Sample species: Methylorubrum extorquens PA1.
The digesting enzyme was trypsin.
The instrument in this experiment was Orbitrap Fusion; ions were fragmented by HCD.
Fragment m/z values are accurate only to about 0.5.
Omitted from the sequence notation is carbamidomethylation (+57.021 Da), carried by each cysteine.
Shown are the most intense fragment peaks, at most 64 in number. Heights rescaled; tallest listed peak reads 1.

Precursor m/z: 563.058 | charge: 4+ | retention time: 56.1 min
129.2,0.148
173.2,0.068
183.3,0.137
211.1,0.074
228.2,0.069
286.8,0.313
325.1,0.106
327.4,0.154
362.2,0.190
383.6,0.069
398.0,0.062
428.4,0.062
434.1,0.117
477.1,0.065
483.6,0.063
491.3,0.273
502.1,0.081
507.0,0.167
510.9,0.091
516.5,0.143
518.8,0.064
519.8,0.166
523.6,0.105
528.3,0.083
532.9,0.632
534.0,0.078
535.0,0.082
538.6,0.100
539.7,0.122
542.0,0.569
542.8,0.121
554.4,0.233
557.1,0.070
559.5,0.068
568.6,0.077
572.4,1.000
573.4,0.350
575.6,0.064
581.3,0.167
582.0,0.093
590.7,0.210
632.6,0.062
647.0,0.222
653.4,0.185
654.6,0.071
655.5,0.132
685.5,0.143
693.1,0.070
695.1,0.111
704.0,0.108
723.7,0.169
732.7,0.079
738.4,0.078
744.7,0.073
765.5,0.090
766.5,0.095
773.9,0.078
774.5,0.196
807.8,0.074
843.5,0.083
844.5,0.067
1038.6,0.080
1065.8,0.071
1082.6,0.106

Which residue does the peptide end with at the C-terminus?
Lysine (K)

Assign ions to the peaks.
y4 362.2, y6 572.4, y6^2+ 286.8, y7 685.5, y9 843.5, b4 516.5, b5 653.4, b5^2+ 327.4, b6 766.5, b9^2+ 491.3, b10 1082.6, b10^2+ 542.0, b11^2+ 590.7, b12^2+ 647.0, b13^2+ 704.0, b14^2+ 732.7, y12-H2O^2+ 575.6, b10-H2O^2+ 532.9, b13-H2O^2+ 695.1, b14-H2O^2+ 723.7, a6 738.4, y6 iso1 573.4, b5 iso1 654.6

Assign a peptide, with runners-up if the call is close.
MDRIHITGGTPLNGTIPISGAK
How sure: 99%

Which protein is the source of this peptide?
UDP-N-acetylglucosamine 1-carboxyvinyltransferase (murA, A9W480), residues 1 to 22.

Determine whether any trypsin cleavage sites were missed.
1, after R3.